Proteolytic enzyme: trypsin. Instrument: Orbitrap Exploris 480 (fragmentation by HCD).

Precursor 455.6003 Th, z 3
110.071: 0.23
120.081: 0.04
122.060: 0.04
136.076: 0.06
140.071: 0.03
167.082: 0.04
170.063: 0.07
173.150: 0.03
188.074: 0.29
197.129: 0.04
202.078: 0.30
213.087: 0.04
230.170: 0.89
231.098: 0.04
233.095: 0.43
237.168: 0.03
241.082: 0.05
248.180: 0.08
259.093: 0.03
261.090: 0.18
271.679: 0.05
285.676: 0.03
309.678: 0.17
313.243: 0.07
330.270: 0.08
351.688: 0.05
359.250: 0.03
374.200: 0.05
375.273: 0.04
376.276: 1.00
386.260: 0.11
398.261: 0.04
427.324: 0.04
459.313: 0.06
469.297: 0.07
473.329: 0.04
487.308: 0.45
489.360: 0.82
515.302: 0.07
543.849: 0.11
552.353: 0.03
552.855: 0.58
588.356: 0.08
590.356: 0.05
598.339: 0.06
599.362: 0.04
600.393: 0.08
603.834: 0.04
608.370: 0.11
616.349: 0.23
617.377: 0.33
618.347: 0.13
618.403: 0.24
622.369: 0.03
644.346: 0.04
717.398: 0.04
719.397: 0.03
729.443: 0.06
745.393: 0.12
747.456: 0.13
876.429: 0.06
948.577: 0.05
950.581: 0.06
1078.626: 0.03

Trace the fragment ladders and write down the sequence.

The 3+ precursor ion, m/z 455.6003, has neutral mass 1363.779 Da.

Reading from the C-terminal end, the y series starts at water plus a proton (19.018):
y1 376.276: +357.258 = K(+229.16)
y2 489.360: +113.084 = L/I
y3 618.403: +129.043 = E
From the last y ion to the intact peptide (MH+): 746.38 = an unread stretch

The b ladder begins at 1.007 (a proton) and is read from the N-terminus:
b2 261.090: +260.083 = maybe E + M; order not shown
b3 618.347: +357.257 = K(+229.16)
b5 876.429: +258.082 = tentatively E + E
Last b ion to whole peptide (MH+, less water): 470.35 = maybe K(+229.16) + L/I; order not shown

Across the two ladders, b 618.347 to the complement of y 618.403: 129.04 = E

Together the steps give <260.083>K(tmt)EELK(tmt), with each open stretch written as its mass. Each L may be isoleucine.

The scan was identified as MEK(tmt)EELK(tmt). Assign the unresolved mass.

ME weighs 260.083, for the gap of 260.083.
Its calculated mass is 1363.779 Da, and the precursor gives 1363.779.

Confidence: 99%
Fragment annotation: 376.28 y1; 230.17 tag ion; 489.36 y2; 552.86 y5(2+); 487.31 internal EK(tmt); 233.10 a2; 617.38 y6(2+); 618.40 y3; 616.35 internal EK(tmt)E; 261.09 b2; 309.68 b3(2+); 618.35 b3; 745.39 internal EK(tmt)EE; 608.37 y6-H2O(2+); 543.85 y5-H2O(2+); 600.39 y3-H2O; 469.30 internal EK(tmt)-H2O; 459.31 internal EK(tmt)-CO; 598.34 internal EK(tmt)E-H2O; 876.43 b5; 241.08 internal EE-H2O; 374.20 b4(2+); 590.36 a3; 231.10 internal EE-CO; 259.09 internal EE; 359.25 y1-NH3